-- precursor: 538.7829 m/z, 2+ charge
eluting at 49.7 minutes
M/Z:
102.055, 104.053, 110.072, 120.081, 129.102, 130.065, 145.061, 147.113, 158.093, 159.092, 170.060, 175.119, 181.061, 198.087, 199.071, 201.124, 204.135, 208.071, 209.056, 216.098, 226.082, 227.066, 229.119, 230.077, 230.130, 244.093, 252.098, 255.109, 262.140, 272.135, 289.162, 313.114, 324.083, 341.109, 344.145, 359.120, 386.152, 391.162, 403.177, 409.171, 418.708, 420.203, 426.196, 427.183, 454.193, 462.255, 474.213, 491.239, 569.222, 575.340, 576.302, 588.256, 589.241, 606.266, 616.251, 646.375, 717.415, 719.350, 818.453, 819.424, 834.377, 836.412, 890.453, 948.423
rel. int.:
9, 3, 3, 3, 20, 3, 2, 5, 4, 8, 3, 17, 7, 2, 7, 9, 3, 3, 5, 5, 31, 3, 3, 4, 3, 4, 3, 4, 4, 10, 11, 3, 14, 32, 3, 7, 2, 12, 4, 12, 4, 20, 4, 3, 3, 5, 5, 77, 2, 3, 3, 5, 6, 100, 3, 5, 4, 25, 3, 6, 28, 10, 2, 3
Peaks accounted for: 147.113 is y1 | 262.140 is y2 | 462.255 is y4 | 575.340 is y5 | 646.375 is y6 | 717.415 is y7 | 818.453 is y8 | 145.061 is b2 | 129.102 is y1-H2O
Peptide: SGNTAAISLDK [90%]
Modifications: none
Formula: C44H77N13O18
Calculated monoisotopic mass: 1075.5510 Da
Intensity explained: 8%
From protein: 15-oxoprostaglandin 13-reductase (DPMN_053665, A0A9D4HP17)
Observed mass: 1075.551 Da
Specificity: one end was not made by the enzyme

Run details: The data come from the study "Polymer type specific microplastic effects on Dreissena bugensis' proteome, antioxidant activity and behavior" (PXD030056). The sample was taken from Dreissena rostriformis bugensis. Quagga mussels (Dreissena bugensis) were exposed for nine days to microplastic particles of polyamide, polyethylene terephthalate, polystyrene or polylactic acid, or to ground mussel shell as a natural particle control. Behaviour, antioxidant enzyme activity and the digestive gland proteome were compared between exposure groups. Experimental condition: material: digestive gland. Digested with trypsin. Acquisition was done on Q Exactive HF-X.